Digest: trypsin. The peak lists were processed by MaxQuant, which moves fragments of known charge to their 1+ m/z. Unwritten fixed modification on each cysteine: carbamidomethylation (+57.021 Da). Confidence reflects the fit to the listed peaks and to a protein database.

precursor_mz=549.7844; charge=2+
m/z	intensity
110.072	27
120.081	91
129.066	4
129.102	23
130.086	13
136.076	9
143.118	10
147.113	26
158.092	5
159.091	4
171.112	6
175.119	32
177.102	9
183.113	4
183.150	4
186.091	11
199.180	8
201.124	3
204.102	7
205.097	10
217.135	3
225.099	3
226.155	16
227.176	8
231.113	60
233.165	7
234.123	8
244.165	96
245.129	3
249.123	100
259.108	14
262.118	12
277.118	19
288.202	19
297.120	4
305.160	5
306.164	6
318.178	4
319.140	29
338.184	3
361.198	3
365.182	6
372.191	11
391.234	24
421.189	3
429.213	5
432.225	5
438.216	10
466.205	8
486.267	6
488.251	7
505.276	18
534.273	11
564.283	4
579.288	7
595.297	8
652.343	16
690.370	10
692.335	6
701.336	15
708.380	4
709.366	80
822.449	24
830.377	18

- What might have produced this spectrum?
  EFLGFNFPK
Match probability: 0.99

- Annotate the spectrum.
  249.123: a_2
244.165: y_2
120.081: F immonium
709.366: y_6
319.140: int GFN
147.113: y_1
822.449: y_7
391.234: y_3
129.102: y_1-H2O
277.118: b_2
505.276: y_4
652.343: y_5
226.155: y_2-H2O
259.108: b_2-H2O
130.086: y_1-NH3
262.118: int FN
372.191: b_3-H2O
205.097: int GF
143.118: int LG-CO
177.102: int GF-CO
466.205: int GFNF
234.123: int FN-CO
488.251: y_4-NH3
171.112: int LG
692.335: y_6-NH3
429.213: b_4-H2O
432.225: int LGFN
318.178: int FLG
217.135: int FP-CO
245.129: int FP

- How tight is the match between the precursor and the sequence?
  Calculated m/z: 549.7846; error: -0.3 ppm.

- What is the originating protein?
  Sorting nexin-27 isoform X1 (LOC118274146, A0A9R0DBY5, Spodoptera frugiperda), residues 213 to 221 (not unique: other genes encoding it, 2).

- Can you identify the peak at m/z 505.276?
  The signal at m/z 505.276 corresponds to y_4, namely the last 4 residues (NFPK), charge 1+.